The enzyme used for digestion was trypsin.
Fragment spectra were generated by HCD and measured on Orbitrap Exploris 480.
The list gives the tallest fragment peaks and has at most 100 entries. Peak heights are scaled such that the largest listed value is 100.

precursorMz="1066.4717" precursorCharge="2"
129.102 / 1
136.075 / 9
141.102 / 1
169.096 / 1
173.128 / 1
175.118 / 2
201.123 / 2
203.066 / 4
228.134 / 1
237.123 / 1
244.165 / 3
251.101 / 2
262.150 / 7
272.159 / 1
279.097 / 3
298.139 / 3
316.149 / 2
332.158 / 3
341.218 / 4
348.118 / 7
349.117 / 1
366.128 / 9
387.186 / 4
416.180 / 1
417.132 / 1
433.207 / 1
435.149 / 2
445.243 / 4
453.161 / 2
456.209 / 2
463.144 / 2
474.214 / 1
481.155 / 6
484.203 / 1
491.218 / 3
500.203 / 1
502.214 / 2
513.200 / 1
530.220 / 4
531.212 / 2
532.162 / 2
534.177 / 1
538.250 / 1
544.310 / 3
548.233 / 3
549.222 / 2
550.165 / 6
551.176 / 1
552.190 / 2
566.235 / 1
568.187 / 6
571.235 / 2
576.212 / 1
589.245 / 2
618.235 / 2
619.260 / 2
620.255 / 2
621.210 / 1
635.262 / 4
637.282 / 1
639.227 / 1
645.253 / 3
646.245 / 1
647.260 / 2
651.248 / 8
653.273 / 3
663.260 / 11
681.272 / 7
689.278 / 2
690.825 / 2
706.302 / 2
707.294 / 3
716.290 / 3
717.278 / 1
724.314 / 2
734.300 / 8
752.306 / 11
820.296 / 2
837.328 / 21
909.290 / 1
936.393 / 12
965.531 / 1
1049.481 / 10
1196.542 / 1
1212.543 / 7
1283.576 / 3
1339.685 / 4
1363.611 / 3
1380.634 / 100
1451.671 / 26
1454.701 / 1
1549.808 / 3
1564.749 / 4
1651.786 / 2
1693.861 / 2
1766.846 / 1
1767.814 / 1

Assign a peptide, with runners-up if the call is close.
DSYDSLAPAYLVWC(cam)NDSR (near certain, 99%)

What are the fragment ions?
136.075 Imm-Y, 141.102 int AP-CO, 169.096 int AP, 173.128 int SL-CO, 175.118 y1, 201.123 int SL, 203.066 b2, 251.101 int SY, 262.150 y2, 272.159 int SLA, 279.097 int YD, 298.139 int DSL-H2O, 316.149 int DSL, 332.158 int PAY, 348.118 b3-H2O, 366.128 b3, 387.186 int DSLA, 445.243 int PAYL, 453.161 a4, 463.144 b4-H2O, 481.155 b4, 491.218 y4, 544.310 int PAYLV, 568.187 b5, 651.248 y5, 653.273 a6, 663.260 b6-H2O, 681.272 b6, 690.825 y11++, 724.314 a7, 734.300 b7-H2O, 752.306 b7, 820.296 y6-NH3, 837.328 y6, 936.393 y7, 1049.481 y8, 1196.542 b11, 1212.543 y9, 1283.576 y10, 1363.611 y11-NH3, 1380.634 y11, 1451.671 y12, 1564.749 y13, 1651.786 y14